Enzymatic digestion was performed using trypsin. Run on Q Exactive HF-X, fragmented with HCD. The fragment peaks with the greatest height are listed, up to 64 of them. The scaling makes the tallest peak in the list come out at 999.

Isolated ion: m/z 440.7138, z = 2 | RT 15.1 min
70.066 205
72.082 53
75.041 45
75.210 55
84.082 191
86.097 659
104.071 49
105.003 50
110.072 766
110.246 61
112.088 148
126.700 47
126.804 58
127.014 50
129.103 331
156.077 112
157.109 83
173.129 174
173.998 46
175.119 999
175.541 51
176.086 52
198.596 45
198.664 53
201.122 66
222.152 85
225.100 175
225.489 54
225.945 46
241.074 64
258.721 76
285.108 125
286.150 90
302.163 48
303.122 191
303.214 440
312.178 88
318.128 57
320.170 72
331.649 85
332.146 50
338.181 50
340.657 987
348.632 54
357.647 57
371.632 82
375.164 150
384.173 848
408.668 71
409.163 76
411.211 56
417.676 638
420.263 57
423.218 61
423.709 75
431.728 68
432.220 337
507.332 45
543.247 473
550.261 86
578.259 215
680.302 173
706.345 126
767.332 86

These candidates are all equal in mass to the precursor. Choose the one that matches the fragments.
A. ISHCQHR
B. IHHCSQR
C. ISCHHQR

A, i.e. ISHCQHR. Number of matched b and y ions: 9 for A, 4 for B and 7 for C.

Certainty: fairly high, 90%
Ions assigned:
y1 175.119
y5^2 340.657
y6^2 384.173
imm(H) 110.072
imm(L/I) 86.097
y4 543.247
internal SH 225.100
a2 173.129
y5 680.302
y6-18^2 375.164
imm(R-17) 112.088
y2 312.178
y6 767.332
y1-18 157.109
b3-18 320.170
b2 201.122
internal HC 241.074
b3 338.181
y5-17^2 332.146